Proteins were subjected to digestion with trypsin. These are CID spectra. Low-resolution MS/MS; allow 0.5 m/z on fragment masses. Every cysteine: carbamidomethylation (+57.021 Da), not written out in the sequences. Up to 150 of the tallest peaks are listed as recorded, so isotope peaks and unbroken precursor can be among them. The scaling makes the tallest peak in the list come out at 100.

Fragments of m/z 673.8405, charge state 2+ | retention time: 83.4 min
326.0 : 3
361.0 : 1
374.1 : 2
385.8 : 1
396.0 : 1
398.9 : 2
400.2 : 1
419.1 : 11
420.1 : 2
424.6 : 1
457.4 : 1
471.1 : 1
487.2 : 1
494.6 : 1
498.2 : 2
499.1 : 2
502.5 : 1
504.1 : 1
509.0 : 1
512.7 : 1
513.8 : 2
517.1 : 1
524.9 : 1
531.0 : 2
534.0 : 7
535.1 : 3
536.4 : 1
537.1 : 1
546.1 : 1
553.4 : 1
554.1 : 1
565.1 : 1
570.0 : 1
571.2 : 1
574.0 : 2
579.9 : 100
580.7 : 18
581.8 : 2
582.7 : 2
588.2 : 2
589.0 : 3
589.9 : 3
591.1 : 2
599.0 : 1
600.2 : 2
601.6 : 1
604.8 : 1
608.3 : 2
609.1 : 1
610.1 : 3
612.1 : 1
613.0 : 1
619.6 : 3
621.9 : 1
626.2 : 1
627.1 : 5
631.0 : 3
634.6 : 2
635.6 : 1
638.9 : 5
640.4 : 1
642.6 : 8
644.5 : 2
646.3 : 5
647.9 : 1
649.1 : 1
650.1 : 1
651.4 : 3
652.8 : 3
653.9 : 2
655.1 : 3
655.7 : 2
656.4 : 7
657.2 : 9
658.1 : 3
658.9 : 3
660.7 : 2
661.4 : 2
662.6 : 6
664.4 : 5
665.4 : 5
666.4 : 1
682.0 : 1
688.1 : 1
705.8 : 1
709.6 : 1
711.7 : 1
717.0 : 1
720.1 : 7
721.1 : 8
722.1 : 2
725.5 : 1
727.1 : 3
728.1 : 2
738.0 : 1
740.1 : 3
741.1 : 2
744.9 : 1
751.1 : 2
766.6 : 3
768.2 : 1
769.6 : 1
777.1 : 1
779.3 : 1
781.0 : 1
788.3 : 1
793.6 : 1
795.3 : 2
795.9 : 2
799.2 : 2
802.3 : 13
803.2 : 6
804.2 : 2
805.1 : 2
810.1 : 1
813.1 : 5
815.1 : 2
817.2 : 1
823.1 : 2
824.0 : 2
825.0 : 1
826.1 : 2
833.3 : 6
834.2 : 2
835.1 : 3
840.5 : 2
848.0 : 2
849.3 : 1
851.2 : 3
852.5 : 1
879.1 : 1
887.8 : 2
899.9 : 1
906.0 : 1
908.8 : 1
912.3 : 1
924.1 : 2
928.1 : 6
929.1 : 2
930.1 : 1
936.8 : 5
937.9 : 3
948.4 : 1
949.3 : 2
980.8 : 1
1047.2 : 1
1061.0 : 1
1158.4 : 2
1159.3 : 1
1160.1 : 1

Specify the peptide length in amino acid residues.
The peptide has 11 residues.

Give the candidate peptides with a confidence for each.
#1 TSPLDLWDPFR, probability 98%

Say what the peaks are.
419.1 is y3 +PFR, 534.0 is y4 +D, 720.1 is y5 +W, 833.3 is y6 +L, 579.9 is y9²⁺ +PLD, 627.1 is b6, 813.1 is b7 +W, 928.1 is b8 +D, 420.1 is y3 isotope, 535.1 is y4 isotope, 834.2 is y6 isotope, 929.1 is b8 isotope

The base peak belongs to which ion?
At m/z 579.9: y9²⁺, corresponding to the last 9 residues (PLDLWDPFR), charge 2+.

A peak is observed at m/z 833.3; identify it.
m/z 833.3 is y6: the last 6 residues (LWDPFR), charge 1+.

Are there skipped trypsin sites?
It has none.

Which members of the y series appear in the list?
y3, y4, y5, y6 and y9.